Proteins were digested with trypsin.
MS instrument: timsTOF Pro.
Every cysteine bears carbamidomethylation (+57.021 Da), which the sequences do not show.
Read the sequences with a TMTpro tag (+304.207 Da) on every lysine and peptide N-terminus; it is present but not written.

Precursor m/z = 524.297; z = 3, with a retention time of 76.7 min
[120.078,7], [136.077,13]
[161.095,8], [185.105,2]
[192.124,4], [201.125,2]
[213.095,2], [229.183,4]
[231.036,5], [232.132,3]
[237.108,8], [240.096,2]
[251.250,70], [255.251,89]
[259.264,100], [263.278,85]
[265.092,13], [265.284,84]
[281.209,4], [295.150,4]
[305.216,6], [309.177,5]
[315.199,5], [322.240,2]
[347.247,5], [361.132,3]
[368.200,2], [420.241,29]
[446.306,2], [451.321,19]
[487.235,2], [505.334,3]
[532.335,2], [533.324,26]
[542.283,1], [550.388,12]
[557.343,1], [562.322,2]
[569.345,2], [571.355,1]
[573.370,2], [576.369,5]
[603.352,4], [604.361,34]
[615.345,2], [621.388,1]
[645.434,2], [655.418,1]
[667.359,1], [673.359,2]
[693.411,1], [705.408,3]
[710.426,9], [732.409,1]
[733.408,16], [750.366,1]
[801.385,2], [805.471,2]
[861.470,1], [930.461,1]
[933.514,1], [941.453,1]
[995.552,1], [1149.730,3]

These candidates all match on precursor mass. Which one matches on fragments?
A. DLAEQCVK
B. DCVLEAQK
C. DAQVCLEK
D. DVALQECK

Pick A, DLAEQCVK. Matched b and y ions by option: 8 for A, 2 for B, 2 for C and 2 for D.

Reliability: high
Assignments: 604.36 [b3], 420.24 [b1], 533.32 [b2], 451.32 [y1], 733.41 [b4], 550.39 [y2], 710.43 [y3], 305.22 [whole tag], 576.37 [a3], 505.33 [a2], 705.41 [a4], 861.47 [b5]